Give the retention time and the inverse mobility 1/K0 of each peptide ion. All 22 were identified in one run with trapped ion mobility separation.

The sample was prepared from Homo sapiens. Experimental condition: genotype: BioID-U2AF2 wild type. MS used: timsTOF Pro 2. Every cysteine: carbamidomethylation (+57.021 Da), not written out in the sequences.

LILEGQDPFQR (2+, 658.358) RT 67.9 min; 1/K0 = 0.980
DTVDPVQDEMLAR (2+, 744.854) RT 62.6 min; 1/K0 = 1.039
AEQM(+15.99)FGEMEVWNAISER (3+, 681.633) RT 84.0 min; 1/K0 = 0.947
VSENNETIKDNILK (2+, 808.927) RT 45.1 min; 1/K0 = 1.092
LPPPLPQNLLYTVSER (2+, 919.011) RT 88.5 min; 1/K0 = 1.176
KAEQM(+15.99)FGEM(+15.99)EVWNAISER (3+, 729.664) RT 69.2 min; 1/K0 = 0.913
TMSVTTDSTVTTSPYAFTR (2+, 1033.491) RT 67.0 min; 1/K0 = 1.209
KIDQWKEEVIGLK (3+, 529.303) RT 57.0 min; 1/K0 = 0.855
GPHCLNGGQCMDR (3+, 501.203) RT 30.0 min; 1/K0 = 0.792
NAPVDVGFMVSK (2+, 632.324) RT 64.9 min; 1/K0 = 0.949
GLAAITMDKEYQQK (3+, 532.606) RT 48.8 min; 1/K0 = 0.838
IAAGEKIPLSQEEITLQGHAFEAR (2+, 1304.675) RT 68.3 min; 1/K0 = 1.371
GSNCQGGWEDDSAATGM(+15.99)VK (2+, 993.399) RT 42.8 min; 1/K0 = 1.150
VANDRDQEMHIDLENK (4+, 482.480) RT 41.0 min; 1/K0 = 0.828
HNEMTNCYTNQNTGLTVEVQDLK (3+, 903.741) RT 62.7 min; 1/K0 = 1.031
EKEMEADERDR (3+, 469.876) RT 33.1 min; 1/K0 = 0.793
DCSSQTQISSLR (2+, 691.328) RT 42.0 min; 1/K0 = 0.985
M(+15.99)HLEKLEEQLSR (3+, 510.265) RT 40.1 min; 1/K0 = 0.837
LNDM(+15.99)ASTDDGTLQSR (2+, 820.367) RT 34.5 min; 1/K0 = 1.062
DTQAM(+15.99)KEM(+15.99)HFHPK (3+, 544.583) RT 30.6 min; 1/K0 = 0.843
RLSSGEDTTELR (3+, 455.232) RT 29.4 min; 1/K0 = 0.821
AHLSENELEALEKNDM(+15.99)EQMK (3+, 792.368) RT 55.9 min; 1/K0 = 1.001